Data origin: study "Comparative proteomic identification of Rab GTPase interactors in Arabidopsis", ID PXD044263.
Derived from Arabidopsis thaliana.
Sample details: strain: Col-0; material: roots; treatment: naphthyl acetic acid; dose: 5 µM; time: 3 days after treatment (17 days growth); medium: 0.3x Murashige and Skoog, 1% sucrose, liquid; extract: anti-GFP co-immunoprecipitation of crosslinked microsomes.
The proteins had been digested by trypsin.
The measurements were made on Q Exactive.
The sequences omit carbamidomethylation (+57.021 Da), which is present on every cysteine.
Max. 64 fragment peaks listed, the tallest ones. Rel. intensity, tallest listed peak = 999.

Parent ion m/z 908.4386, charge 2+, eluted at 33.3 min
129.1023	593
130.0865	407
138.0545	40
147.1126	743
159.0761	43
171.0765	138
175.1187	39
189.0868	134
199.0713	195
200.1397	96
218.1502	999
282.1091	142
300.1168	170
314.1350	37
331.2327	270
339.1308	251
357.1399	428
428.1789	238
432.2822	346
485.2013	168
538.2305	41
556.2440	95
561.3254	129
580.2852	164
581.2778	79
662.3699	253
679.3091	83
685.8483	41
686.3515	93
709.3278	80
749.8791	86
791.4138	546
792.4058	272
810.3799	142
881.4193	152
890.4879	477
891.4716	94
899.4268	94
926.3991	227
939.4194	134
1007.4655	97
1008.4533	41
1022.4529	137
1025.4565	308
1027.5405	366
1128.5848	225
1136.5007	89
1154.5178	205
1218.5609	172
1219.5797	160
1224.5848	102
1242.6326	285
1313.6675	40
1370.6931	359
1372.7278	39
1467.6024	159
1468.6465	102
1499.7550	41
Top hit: ESTGAGANTHVETETLAK
Conf.: 99%
Modified residues: none
Theoretical neutral mass: 1814.8646 Da
Mass error: -1.1 ppm
Share of listed intensity explained: 74%
Bond coverage: 14 of 17
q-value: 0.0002
Observed mass: 1814.863 Da
Labelled peaks: {"y1-H2O": 129.1023, "y1-NH3": 130.0865, "y1": 147.1126, "TG internal": 159.0761, "a2": 189.0868, "b2-H2O": 199.0713, "y2-H2O": 200.1397, "y2": 218.1502, "b3-H2O": 300.1168, "y3": 331.2327, "b4-H2O": 357.1399, "b5-H2O": 428.1789, "y4": 432.2822, "b6-H2O": 485.2013, "y5": 561.3254, "y6": 662.3699, "y13++": 685.8483, "y15++": 749.8791, "y7": 791.4138, "y8": 890.4879, "precursor-H2O++": 899.4268, "b10": 926.3991, "b11-H2O": 1007.4655, "b11": 1025.4565, "y9": 1027.5405, "y10": 1128.5848, "b12-H2O": 1136.5007, "b12": 1154.5178, "y11": 1242.6326, "y12": 1313.6675, "y13": 1370.6931}